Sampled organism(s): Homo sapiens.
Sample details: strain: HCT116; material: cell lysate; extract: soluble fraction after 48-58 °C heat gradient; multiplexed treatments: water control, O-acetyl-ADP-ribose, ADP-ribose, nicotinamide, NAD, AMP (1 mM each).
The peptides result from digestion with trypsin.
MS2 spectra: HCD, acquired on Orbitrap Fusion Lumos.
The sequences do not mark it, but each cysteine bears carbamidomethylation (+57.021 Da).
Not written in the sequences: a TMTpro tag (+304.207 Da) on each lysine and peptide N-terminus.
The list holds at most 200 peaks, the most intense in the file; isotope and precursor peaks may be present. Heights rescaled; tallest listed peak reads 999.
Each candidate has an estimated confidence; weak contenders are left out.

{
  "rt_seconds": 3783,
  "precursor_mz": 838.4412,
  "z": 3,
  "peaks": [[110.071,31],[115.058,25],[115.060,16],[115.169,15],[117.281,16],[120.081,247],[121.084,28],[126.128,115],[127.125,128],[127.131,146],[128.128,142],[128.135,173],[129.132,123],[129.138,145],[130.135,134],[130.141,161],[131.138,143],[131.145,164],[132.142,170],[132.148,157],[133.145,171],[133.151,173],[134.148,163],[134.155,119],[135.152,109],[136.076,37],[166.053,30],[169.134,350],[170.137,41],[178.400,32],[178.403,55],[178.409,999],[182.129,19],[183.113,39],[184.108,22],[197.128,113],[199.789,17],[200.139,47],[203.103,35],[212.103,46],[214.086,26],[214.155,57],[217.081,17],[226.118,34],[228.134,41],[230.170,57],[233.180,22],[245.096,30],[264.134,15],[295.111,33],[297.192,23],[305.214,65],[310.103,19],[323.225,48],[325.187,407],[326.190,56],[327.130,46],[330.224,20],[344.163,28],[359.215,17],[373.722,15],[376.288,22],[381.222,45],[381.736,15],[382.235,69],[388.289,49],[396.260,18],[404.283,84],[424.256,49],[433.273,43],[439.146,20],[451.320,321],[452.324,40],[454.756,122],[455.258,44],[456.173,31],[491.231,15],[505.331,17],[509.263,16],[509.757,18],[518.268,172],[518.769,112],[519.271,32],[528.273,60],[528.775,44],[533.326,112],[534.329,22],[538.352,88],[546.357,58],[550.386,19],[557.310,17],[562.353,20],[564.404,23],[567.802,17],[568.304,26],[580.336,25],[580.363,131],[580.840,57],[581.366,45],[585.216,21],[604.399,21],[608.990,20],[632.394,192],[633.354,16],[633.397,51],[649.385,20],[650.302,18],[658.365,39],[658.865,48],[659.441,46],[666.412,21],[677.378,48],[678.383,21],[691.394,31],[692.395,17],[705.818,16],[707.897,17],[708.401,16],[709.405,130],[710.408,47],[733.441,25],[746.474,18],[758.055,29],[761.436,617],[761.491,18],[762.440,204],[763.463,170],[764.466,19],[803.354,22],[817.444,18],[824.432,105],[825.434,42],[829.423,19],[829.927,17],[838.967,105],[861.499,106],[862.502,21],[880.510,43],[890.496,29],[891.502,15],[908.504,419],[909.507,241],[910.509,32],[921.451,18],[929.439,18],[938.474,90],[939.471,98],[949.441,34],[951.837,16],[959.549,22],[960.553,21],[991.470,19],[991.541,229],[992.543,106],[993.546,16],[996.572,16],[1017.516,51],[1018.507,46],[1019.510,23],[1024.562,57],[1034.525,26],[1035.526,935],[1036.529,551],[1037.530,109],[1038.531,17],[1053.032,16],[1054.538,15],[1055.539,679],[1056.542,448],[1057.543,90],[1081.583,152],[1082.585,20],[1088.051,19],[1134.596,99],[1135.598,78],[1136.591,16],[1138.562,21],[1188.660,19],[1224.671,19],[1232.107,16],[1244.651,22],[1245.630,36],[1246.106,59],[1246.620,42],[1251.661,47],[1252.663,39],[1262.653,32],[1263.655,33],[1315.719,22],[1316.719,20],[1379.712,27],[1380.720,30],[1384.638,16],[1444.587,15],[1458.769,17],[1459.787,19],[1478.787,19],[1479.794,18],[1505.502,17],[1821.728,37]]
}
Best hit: VEVEFM[+15.9949]PVQVPNDEEK
Estimated confidence: high, 99%
Modified residues: oxidation on M6
Theoretical neutral mass: 2512.3016 Da
Precursor error: +0.1 ppm
Share of listed intensity explained: 74%
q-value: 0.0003
From protein: Lysophosphatidylcholine acyltransferase 2 (LPCAT2, Q7L5N7)
Protein positions: 281-296
Species: Homo sapiens
Neutral mass: 2512.302 Da
Fragment matches: y1 +K at 451.320, y2 +E at 580.363, y3 +E at 709.405, y4 +D at 824.432, y5 +N at 938.474, y6 +P at 1035.526, y6 2+ at 518.268, y7 +V at 1134.596, y7 2+ at 567.802, y8 +Q at 1262.653, y10 +PV at 1458.769, b1 +V at 404.283, b2 +E at 533.326, b3 +V at 632.394, b4 +E at 761.436, b5 +F at 908.504, b6 +M[+15.9949] at 1055.539, b8 +PV at 1251.661, b9 +Q at 1379.712, b10 +V at 1478.787, y2-H2O at 562.353, y3-H2O at 691.394, y5-NH3 at 921.451, y6-H2O at 1017.516, y6-NH3 at 1018.507, y6-H2O 2+ at 509.263, y6-NH3 2+ at 509.757, y8-H2O at 1244.651, y8-NH3 at 1245.630, b5-H2O at 890.496, b6-CH4SO at 991.541, b9-CH4SO at 1315.719, a1 at 376.288, a2 at 505.331, a3 at 604.399, a4 at 733.441, a5 at 880.510, PV-CO internal at 169.134, PN-CO internal at 184.108, PV internal at 197.128, VQ-CO internal at 200.139, PN internal at 212.103, VQ internal at 228.134, M[+15.9949]P internal at 245.096, FM[+15.9949] internal at 295.111, PVQ internal at 325.187, PND internal at 327.130, M[+15.9949]PV internal at 344.163, PVQV internal at 424.256, PNDE internal at 456.173, FM[+15.9949]PV internal at 491.231, PNDEE internal at 585.216, imm. F at 120.081, intact tag at 305.214, reporter ion at 126.128, reporter ion at 127.125, reporter ion at 127.131, reporter ion at 128.128, reporter ion at 128.135, reporter ion at 129.132, reporter ion at 129.138, reporter ion at 130.135, reporter ion at 130.141, reporter ion at 131.138, reporter ion at 131.145, reporter ion at 132.142, reporter ion at 132.148, reporter ion at 133.145, reporter ion at 133.151, reporter ion at 134.148, reporter ion at 134.155, reporter ion at 135.152, imm. F M+1 at 121.084, PV-CO internal M+1 at 170.137, PVQ internal M+1 at 326.190, y1 M+1 at 452.324, y6 2+ M+1 at 518.769, y6 2+ M+2 at 519.271, b2 M+1 at 534.329, y2 M+1 at 581.366, b3 M+1 at 633.397, y3-H2O M+1 at 692.395, y3 M+1 at 710.408, b4 M+1 at 762.440, y4 M+1 at 825.434, b5-H2O M+1 at 891.502, b5 M+1 at 909.507, b5 M+2 at 910.509, y5 M+1 at 939.471, b6-CH4SO M+1 at 992.543, b6-CH4SO M+2 at 993.546, y6-NH3 M+1 at 1019.510, y6 M+1 at 1036.529, y6 M+2 at 1037.530, y6 M+3 at 1038.531, b6 M+1 at 1056.542, b6 M+2 at 1057.543, y7 M+1 at 1135.598, y7 M+2 at 1136.591, b8 M+1 at 1252.663, y8 M+1 at 1263.655, b9-CH4SO M+1 at 1316.719, b9 M+1 at 1380.720, b10 M+1 at 1479.794